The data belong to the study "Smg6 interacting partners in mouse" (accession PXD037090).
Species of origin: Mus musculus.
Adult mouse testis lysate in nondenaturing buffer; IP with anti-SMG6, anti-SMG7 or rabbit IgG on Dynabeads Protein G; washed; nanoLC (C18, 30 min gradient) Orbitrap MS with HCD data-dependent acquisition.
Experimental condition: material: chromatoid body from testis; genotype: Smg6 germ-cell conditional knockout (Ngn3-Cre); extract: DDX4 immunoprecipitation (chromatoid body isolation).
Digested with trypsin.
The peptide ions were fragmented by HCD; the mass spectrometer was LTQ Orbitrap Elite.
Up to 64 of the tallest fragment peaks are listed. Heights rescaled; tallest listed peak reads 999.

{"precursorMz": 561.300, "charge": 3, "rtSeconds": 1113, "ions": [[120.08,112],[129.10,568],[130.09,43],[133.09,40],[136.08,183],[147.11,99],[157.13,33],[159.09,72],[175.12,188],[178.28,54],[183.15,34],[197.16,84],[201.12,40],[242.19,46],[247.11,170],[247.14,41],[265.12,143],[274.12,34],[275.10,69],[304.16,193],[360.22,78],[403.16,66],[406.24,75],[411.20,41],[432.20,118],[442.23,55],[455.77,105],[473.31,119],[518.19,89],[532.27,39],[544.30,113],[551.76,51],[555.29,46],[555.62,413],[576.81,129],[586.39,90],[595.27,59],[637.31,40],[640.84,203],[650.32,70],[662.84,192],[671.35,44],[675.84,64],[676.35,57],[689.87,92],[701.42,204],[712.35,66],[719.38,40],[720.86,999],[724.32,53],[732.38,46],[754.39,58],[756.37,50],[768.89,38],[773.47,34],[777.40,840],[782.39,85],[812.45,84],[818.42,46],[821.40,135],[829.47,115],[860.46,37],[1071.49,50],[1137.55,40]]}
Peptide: KLC[Carbamidomethyl]QGLFFRVEER
Probability: 99%
Not ruled out: none close
Mods: carbamidomethylation on C3; Chemical formula: C75H120N22O20S; Calculated monoisotopic mass: 1680.8770 Da; Cleavages seen: 7 of 12; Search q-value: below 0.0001; Species: Mus musculus; Neutral mass: 1680.878 Da; Order not fixed by the main ion series: G5-R9, V10-E11
Fragment matches: immonium F 120.08, y1 175.12, b2 242.19, int(LC[Carbamidomethyl]) 274.12, y2 304.16, y4 532.27, parent-H2O 3+ 555.29, parent-NH3 3+ 555.62, y9 2+ 576.81, y10 2+ 640.84, y5-NH3 671.35, b11 2+ 689.87, y11-NH3 2+ 712.35, y11 2+ 720.86, b12 2+ 754.39, y12-NH3 2+ 768.89, y12 2+ 777.40